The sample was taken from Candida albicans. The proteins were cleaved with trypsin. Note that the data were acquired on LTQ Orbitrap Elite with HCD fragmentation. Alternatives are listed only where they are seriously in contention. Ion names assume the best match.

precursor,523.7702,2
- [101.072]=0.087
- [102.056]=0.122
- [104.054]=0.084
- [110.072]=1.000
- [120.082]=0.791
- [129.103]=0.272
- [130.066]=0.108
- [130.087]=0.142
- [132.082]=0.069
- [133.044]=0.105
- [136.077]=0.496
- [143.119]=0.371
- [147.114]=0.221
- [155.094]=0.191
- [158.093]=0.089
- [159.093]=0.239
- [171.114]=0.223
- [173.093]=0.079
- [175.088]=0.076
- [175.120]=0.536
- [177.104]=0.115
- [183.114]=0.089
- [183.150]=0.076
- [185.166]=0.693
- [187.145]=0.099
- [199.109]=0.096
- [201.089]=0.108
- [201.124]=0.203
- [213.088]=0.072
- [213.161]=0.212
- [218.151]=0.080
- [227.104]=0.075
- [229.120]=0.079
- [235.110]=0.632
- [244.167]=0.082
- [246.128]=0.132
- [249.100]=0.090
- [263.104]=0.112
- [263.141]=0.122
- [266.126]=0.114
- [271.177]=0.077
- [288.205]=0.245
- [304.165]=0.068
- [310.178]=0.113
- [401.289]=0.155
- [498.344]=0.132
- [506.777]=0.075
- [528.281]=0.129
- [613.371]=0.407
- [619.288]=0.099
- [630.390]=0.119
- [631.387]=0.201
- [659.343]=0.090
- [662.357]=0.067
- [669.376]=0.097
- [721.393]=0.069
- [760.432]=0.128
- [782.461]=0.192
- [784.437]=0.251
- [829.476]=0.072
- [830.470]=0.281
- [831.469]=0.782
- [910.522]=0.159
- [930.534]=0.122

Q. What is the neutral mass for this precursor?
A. Mass (neutral) 1045.526 Da, computed as (m/z − 1.00728) × 2.

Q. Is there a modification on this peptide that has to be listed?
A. No, nothing to report.

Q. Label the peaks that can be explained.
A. 175.120 y1 +R; 288.205 y2 +L; 401.289 y3 +L; 613.371 y5 +PD; 784.437 y7 +GN; 263.104 b2 +DF; 158.093 y1-NH3; 271.177 y2-NH3; 235.110 a2; 120.082 immonium F

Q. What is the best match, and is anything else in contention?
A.
* DFGNPDLLR 99%

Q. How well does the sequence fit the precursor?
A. The expected m/z is 523.7669, making the error +6.3 ppm.

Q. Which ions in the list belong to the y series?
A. y1, y2, y3, y5 and y7.